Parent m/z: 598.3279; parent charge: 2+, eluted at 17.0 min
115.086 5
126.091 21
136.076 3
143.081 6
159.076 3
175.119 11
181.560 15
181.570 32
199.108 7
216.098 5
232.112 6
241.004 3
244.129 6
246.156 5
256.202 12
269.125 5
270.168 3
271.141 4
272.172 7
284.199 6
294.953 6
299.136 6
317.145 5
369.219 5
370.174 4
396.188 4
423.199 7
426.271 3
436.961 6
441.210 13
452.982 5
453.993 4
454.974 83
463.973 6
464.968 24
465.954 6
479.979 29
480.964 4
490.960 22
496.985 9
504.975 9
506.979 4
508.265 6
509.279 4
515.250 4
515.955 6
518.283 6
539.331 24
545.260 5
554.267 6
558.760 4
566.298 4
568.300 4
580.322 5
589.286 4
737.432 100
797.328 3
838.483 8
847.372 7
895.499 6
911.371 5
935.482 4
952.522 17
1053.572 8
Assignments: 737.432 [y6+]; 539.331 [y4+]; 126.091 [Imm-K(ac)-NH3]; 952.522 [y9+]; 441.210 [b6-H2O+]; 175.119 [y1+]; 1053.572 [y10+]; 838.483 [y7+]; 272.172 [y2+]; 895.499 [y8+]; 244.129 [b3+]; 143.081 [b2+]; 518.283 [y10-H2O++]; 216.098 [int TGG]; 115.086 [a2+]; 369.219 [y6++]; 317.145 [int TGGT]
Possible peptides:
1. AATGGTPTPK(ac)PR	firm
Molecular formula: C51H86N16O17 | Calculated monoisotopic mass: 1194.6357 Da | Mass error: +4.6 ppm | Matched intensity: 38% | Bond coverage: 8 of 11 | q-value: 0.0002 | From protein: Transcription factor TFIIIB component B'' (BDP1, P46678) | Location: 21-32 | Measured neutral mass: 1194.641 Da | Stretches of unproven order: P7-T8, P9-K10

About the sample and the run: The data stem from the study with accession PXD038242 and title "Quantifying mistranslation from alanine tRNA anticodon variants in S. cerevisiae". Origin (species): Saccharomyces cerevisiae. Recorded for this sample: material: cells; medium: medium lacking leucine and uracil. Proteins were subjected to digestion with trypsin. Instrument = Orbitrap Eclipse; fragmentation = HCD.